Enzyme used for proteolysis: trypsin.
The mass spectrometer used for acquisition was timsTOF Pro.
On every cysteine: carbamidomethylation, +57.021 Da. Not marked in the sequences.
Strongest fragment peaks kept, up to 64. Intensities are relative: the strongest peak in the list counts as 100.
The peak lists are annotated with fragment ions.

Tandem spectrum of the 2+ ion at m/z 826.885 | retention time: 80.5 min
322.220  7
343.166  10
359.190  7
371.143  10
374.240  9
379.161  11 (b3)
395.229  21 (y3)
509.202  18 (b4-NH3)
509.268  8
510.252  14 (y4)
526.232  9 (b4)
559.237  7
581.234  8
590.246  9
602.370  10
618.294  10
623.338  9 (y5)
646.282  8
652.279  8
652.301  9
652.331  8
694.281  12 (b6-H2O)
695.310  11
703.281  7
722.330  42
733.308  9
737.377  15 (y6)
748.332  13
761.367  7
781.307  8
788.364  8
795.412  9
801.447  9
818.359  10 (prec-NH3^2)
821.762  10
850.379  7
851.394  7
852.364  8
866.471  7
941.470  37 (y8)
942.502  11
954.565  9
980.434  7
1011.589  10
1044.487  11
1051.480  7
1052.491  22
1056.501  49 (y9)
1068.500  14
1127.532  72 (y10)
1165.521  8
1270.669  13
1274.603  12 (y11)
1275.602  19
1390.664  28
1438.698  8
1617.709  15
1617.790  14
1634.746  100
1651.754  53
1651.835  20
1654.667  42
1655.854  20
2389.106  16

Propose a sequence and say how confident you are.
QSYFADGFNLDFTK
Posterior probability: 99%
Could also be: -

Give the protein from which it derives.
Thyroxine-binding globulin (A0A8D0ATJ5, Sander lucioperca), residues 163 to 176 (shared; other genes: 1).